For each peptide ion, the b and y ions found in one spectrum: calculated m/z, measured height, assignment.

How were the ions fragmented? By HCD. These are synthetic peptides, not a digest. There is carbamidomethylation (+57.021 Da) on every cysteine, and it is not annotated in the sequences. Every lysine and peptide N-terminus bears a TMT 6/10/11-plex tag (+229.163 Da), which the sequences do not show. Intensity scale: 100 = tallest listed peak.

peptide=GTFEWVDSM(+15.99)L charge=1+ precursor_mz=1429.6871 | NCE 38
[279.137,1] "y2"
[287.192,10] "b1"
[388.239,28] "b2"
[535.308,27] "b3"
[664.350,100] "b4"
[850.430,34] "b5"
[949.498,11] "b6"
[1064.525,25] "b7"
[1151.557,5] "b8"

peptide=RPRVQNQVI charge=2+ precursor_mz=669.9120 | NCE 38
[132.102,5] "y1"
[231.170,9] "y2"
[386.271,64] "b1"
[433.780,18] "b5(2+)"
[490.801,42] "b6(2+)"
[554.831,85] "b7(2+)"
[604.365,58] "b8(2+)"
[639.425,8] "b3"
[738.494,3] "b4"
[953.553,100] "y8"

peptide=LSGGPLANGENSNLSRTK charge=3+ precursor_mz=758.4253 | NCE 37
[317.216,5] "y3(2+)"
[343.254,100] "b1"
[360.732,5] "y4(2+)"
[376.276,39] "y1"
[417.274,7] "y5(2+)"
[430.286,41] "b2"
[474.295,10] "y6(2+)"
[477.323,39] "y2"
[487.308,27] "b3"
[517.811,10] "y7(2+)"
[544.329,98] "b4"
[574.833,54] "y8(2+)"
[633.424,5] "y3"
[639.354,7] "y9(2+)"
[641.382,7] "b5"
[667.865,17] "y10(2+)"
[720.457,12] "y4"
[724.886,29] "y11(2+)"
[754.466,61] "b6"
[760.405,24] "y12(2+)"
[825.503,39] "b7"
[833.541,7] "y5"
[865.473,34] "y14(2+)"
[893.984,20] "y15(2+)"
[898.976,7] "b16(2+)"
[922.495,34] "y16(2+)"
[939.546,17] "b8"
[947.584,5] "y6"
[949.500,5] "b17(2+)"
[966.011,78] "y17(2+)"
[996.568,10] "b9"
[1034.616,7] "y7"
[1125.610,12] "b10"
[1148.658,12] "y8"
[1334.723,10] "y10"
[1448.766,12] "y11"
[1519.803,7] "y12"

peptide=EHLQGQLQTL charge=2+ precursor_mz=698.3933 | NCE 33
[132.102,5] "y1"
[233.150,9] "y2"
[359.213,4] "b1"
[361.208,4] "y3"
[397.722,12] "b5(2+)"
[461.751,100] "b6(2+)"
[496.272,15] "b2"
[518.293,41] "b7(2+)"
[582.322,23] "b8(2+)"
[609.356,15] "b3"
[632.846,5] "b9(2+)"
[737.414,13] "b4"
[794.436,6] "b5"
[922.494,15] "b6"
[1035.578,11] "b7"
[1163.637,3] "b8"

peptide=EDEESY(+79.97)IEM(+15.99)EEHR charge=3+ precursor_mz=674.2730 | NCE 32
[175.119,39] "y1"
[285.635,3] "y4(2+)"
[312.178,51] "y2"
[359.153,26] "y5(2+)"
[359.213,5] "b1"
[423.674,25] "y6(2+)"
[441.220,34] "y3"
[474.240,23] "b2"
[480.216,30] "y7(2+)"
[570.263,47] "y4"
[601.731,9] "y8(2+)"
[603.282,40] "b3"
[645.247,15] "y9(2+)"
[717.298,49] "y5"
[732.325,100] "b4"
[819.357,67] "b5"
[846.341,74] "y6"
[923.850,4] "b12(2+)"
[959.425,26] "y7"
[1062.387,81] "b6"
[1175.471,22] "b7"
[1304.513,15] "b8"

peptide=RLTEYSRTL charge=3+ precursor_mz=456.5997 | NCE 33
[132.102,21] "y1"
[193.639,32] "b1(2+)"
[233.150,22] "y2"
[250.181,6] "b2(2+)"
[300.705,8] "b3(2+)"
[320.177,8] "y5(2+)"
[365.226,46] "b4(2+)"
[386.271,5] "b1"
[389.251,9] "y3"
[446.758,23] "b5(2+)"
[476.283,86] "y4"
[490.274,23] "b6(2+)"
[639.346,100] "y5"
[729.446,5] "b4"
[768.389,34] "y6"
[869.436,15] "y7"
[982.520,8] "y8"

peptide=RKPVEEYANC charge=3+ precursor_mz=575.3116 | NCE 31
[179.048,71] "y1"
[293.091,29] "y2"
[364.129,4] "y3"
[372.268,9] "b2(2+)"
[386.271,2] "b1"
[470.329,3] "b4(2+)"
[534.850,14] "b5(2+)"
[599.371,38] "b6(2+)"
[680.903,57] "b7(2+)"
[716.422,81] "b8(2+)"
[773.443,100] "b9(2+)"